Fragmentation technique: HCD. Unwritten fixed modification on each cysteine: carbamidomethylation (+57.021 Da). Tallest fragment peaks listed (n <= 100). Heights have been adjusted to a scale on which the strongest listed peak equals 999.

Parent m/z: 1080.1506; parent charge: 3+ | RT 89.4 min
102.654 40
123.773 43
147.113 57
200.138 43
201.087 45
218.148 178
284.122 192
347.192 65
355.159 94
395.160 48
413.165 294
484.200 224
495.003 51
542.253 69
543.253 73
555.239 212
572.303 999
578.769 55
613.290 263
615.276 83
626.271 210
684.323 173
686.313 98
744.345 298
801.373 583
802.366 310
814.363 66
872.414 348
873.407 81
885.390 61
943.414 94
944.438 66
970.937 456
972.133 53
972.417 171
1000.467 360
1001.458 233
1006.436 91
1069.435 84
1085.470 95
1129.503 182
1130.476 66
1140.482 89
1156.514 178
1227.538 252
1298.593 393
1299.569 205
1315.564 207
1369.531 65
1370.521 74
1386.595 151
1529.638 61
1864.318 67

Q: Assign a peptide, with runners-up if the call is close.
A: AAAAEAGAASGEQAAAPGEEAAAGEEGAAGGDPQEAK
Posterior probability: 99%

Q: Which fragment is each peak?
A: 147.113 [y1] | 218.148 [y2] | 347.192 [y3] | 572.303 [y5] | 744.345 [y7] | 801.373 [y8] | 872.414 [y9] | 1000.467 [y11] | 1129.503 [y12] | 1315.564 [y14] | 1386.595 [y15] | 970.937 [y21^2] | 1006.436 [y22^2] | 542.253 [b7] | 613.290 [b8] | 684.323 [b9] | 1085.470 [b13] | 1156.514 [b14] | 1227.538 [b15] | 1298.593 [b16] | 200.138 [y2-H2O] | 885.390 [y19-NH3^2] | 201.087 [internal AE] | 284.122 [internal PGE] | 355.159 [internal PQE] | 413.165 [internal PGEE] | 484.200 [internal PGEEA] | 555.239 [internal PGEEAA]

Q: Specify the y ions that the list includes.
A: y1, y2, y3, y5, y7, y8, y9, y11, y12, y14, y15, y21 and y22.

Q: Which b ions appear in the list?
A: b7, b8, b9, b13, b14, b15 and b16.

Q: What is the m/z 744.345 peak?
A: At m/z 744.345 the ion is y7, which denotes the last 7 residues (GDPQEAK), charge 1+.